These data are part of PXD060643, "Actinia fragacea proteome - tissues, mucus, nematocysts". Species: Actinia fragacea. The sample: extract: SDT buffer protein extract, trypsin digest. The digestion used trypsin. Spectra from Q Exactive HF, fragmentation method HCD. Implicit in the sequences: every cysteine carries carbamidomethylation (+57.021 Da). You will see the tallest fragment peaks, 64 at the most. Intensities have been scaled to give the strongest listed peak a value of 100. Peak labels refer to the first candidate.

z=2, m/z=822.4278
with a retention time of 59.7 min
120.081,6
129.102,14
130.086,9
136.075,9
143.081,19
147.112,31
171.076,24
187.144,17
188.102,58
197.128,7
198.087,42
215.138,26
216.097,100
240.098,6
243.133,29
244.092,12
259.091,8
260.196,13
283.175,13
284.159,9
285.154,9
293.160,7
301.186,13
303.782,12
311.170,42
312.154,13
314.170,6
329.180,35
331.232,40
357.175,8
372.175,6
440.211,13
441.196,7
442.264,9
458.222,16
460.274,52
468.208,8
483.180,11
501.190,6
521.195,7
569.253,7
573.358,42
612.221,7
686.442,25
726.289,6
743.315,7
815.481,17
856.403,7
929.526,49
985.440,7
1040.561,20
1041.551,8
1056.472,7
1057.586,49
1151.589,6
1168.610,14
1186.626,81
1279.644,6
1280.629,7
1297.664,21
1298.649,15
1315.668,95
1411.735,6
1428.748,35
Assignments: y1 = 147.112 | y2 = 260.196 | y3 = 331.232 | y4 = 460.274 | y5 = 573.358 | y6 = 686.442 | y7 = 815.481 | y8 = 929.526 | y9 = 1057.586 | y10 = 1186.626 | y11 = 1315.668 | y12 = 1428.748 | b2 = 216.097 | b3 = 329.180 | b4 = 458.222 | y1-H2O = 129.102 | y1-NH3 = 130.086 | y4-H2O = 442.264 | y9-NH3 = 1040.561 | y10-H2O = 1168.610 | y11-H2O = 1297.664 | y11-NH3 = 1298.649 | y12-NH3 = 1411.735 | b2-H2O = 198.087 | b3-H2O = 311.170 | b3-NH3 = 312.154 | b4-H2O = 440.211 | b4-NH3 = 441.196 | b5-H2O = 569.253 | a2 = 188.102 | a3 = 301.186 | TL-CO internal = 187.144 | TL-H2O internal = 197.128 | TL internal = 215.138 | LE internal = 243.133 | NE internal = 244.092 | EE internal = 259.091 | LEA internal = 314.170 | NEL internal = 357.175 | LEE internal = 372.175 | EEQN internal = 501.190
Interpretation: NTLEEQNELLEALK
Estimated probability: 99%
Alternative assignments: none close
Theoretical neutral mass: 1642.8414 Da; Share of listed intensity explained: 84%; Backbone bonds with an ion: 12 of 13; Protein match: Myosin heavy chain, striated muscle-like isoform X1 (LOC116299520, A0A6P8IE54); Observed mass: 1642.841 Da; Residues whose order the peaks leave open: N1-T2